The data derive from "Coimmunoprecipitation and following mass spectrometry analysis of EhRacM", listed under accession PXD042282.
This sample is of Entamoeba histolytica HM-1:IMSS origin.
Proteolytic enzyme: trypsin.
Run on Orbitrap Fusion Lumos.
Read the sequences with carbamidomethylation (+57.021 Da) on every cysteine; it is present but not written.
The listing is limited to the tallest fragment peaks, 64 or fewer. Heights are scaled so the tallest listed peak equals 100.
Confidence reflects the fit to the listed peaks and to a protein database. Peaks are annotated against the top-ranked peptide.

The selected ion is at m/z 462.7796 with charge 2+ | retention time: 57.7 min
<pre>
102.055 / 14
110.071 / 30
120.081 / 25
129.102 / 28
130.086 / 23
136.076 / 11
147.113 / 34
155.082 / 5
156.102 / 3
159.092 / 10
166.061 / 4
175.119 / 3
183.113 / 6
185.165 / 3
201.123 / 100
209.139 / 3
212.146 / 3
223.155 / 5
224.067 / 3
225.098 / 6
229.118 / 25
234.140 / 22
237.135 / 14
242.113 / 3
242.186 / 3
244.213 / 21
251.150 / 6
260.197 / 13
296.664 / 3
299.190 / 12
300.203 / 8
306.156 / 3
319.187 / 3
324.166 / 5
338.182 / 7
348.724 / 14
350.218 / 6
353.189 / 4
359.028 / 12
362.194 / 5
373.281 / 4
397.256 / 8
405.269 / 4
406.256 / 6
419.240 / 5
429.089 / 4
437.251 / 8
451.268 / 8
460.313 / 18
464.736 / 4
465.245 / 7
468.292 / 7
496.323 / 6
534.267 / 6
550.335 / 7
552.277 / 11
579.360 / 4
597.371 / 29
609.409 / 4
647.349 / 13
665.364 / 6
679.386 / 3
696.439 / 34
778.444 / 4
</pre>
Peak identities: 110.07 imm H, 129.10 y1-H2O, 130.09 y1-NH3, 147.11 y1, 201.12 a2, 209.14 int(VH-CO), 225.10 int(HS), 229.12 b2, 237.14 int(VH), 242.19 y2-H2O, 260.20 y2, 299.19 y5++, 306.16 int(VHS-H2O), 324.17 int(VHS), 338.18 int(HSI), 348.72 y6++, 350.22 int(IVH), 373.28 y3, 405.27 y7++, 437.25 a4, 451.27 int(HSIL), 460.31 y4, 465.25 b4, 534.27 b5-H2O, 552.28 b5, 579.36 y5-H2O, 597.37 y5, 647.35 b6-H2O, 665.36 b6, 696.44 y6, 778.44 b7
Proposed peptides:
* DIVHSILK (0.99)
Modified residues: none | Formula: C42H73N11O12 | Error: +0.7 ppm | Explained intensity: 67% | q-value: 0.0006 | Protein's organism: Entamoeba histolytica | Order taken from the database: none